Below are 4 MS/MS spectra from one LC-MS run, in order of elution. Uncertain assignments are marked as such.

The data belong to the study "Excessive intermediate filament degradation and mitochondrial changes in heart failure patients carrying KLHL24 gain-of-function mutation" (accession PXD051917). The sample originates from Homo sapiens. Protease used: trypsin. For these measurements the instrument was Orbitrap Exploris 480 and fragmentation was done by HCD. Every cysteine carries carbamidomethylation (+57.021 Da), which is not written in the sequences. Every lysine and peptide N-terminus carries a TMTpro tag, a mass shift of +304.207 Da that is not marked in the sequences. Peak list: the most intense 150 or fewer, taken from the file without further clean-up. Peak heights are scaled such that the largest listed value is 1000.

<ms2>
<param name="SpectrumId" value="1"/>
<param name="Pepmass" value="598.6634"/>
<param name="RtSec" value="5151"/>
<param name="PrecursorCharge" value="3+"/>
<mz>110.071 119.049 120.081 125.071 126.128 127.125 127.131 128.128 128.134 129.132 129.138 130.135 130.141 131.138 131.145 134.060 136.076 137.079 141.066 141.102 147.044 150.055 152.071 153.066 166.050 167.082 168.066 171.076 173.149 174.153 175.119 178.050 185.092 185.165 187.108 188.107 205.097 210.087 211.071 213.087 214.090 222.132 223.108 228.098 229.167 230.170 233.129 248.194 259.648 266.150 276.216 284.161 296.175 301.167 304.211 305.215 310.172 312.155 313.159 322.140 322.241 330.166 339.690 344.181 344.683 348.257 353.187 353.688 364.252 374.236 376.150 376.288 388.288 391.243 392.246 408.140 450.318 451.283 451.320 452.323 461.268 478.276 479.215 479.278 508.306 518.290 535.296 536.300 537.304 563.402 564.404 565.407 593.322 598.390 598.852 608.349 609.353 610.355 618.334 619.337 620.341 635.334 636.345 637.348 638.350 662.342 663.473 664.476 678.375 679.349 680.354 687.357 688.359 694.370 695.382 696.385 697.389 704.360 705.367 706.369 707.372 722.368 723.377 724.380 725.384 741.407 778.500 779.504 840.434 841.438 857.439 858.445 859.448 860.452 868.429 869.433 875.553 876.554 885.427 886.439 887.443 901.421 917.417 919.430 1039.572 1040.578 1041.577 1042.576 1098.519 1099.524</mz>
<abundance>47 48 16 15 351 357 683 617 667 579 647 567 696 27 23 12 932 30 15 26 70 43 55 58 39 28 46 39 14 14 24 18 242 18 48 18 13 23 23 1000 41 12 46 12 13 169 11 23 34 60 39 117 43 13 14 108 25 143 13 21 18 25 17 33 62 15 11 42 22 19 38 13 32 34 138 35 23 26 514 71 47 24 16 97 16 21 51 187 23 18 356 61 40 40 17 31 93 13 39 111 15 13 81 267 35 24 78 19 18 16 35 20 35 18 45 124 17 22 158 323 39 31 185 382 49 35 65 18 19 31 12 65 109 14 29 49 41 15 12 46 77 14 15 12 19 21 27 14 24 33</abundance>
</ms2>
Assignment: SEPSPPVGGACK
Confidence: about even, 40%
Fragment annotation: 126.128 reporter; 127.125 reporter; 127.131 reporter; 128.128 reporter; 128.134 reporter; 129.132 reporter; 129.138 reporter; 130.135 reporter; 130.141 reporter; 131.138 reporter; 131.145 reporter; 305.215 intact tag; 364.252 a1; 392.246 b1; 451.320 y1; 452.323 y1 iso1; 637.348 y10²⁺; 687.357 b4-H2O; 705.367 b4

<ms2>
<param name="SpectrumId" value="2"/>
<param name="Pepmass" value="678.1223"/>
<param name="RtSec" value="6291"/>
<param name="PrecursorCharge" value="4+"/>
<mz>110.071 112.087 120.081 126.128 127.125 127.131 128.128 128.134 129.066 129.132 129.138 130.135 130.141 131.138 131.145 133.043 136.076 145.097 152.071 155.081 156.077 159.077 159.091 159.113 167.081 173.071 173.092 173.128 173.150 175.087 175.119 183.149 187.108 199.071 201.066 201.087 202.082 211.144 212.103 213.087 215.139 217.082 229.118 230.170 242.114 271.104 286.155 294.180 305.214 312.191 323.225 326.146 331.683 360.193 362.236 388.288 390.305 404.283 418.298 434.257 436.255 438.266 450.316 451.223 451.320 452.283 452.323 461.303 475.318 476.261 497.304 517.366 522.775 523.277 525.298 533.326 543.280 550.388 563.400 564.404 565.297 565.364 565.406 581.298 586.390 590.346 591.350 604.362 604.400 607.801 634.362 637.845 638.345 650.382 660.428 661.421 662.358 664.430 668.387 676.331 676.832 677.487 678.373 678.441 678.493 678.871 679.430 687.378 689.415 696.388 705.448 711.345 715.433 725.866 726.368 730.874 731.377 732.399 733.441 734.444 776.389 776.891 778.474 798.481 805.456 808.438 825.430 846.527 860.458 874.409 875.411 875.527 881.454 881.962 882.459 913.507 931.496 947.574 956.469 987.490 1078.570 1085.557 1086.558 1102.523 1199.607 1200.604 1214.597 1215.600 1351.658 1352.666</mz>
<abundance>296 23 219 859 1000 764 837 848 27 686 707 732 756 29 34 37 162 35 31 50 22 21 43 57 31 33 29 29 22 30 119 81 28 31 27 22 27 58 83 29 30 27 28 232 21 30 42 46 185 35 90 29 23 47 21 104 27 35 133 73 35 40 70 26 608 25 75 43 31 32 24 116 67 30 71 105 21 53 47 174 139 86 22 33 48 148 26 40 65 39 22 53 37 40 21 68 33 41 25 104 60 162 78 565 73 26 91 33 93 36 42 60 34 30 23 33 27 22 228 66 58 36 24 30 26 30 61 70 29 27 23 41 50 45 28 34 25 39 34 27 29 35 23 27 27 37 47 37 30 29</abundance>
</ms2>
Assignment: no confident match

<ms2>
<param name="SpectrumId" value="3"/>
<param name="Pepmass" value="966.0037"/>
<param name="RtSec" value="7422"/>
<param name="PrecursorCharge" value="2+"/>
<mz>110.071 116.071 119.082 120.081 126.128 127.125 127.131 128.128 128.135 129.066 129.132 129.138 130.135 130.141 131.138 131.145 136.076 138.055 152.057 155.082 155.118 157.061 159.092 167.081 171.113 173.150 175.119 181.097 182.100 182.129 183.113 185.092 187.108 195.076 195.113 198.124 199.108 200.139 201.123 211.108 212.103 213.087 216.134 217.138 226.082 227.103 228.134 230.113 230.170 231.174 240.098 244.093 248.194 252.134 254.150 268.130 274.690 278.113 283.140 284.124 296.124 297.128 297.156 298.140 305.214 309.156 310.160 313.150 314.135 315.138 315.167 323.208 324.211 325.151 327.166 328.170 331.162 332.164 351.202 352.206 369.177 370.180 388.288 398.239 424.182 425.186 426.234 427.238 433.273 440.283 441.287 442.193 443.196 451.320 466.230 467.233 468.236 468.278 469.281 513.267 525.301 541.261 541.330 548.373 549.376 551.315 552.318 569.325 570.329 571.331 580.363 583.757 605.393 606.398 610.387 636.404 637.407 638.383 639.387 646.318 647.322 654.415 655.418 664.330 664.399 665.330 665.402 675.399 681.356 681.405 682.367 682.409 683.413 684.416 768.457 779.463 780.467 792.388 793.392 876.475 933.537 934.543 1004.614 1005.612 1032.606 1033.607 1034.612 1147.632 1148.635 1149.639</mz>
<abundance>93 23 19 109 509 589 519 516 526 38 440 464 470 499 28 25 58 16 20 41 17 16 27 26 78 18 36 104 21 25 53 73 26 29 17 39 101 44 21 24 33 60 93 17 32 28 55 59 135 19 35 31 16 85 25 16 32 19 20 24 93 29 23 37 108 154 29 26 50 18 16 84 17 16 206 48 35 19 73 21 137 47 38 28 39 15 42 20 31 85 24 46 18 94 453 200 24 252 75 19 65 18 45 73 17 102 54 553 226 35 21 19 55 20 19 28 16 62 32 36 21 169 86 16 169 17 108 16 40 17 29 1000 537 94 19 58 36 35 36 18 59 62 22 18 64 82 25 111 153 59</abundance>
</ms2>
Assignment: not identified

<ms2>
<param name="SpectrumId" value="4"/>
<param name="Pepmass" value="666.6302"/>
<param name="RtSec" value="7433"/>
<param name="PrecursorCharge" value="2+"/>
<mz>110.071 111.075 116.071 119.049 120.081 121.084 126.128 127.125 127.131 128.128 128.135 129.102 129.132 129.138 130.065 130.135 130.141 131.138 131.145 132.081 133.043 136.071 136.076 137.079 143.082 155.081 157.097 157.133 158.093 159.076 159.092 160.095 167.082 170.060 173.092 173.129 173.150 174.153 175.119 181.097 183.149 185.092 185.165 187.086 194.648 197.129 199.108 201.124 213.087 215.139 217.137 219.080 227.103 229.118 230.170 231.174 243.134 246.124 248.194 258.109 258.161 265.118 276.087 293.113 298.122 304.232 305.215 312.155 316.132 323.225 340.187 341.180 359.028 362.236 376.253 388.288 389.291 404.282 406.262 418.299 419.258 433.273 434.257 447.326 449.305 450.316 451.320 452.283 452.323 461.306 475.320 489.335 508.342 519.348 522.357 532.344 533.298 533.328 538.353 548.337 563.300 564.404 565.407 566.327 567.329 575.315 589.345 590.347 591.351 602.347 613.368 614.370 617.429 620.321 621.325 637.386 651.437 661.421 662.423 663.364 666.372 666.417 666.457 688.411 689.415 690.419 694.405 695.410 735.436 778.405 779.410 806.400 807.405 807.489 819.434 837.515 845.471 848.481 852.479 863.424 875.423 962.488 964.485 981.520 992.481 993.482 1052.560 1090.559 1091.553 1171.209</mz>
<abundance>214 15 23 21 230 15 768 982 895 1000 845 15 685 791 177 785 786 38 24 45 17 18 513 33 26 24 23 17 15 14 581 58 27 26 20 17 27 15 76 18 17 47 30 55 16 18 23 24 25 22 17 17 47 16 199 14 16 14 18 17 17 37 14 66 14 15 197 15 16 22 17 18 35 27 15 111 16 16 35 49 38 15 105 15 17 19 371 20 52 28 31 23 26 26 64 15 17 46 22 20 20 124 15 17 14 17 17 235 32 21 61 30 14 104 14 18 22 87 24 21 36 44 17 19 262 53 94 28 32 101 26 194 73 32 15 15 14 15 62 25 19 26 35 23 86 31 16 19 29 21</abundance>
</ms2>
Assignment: unidentified
A peptide near this m/z would explain some peaks: EEGWWVVIGDAK/3 at m/z 666.37, with 451.320 y1; 522.357 y2; 563.300 b2; 620.321 b3; 637.386 y3; 694.405 y4; 806.400 b4; 807.489 y5; 992.481 b5; 1091.553 b6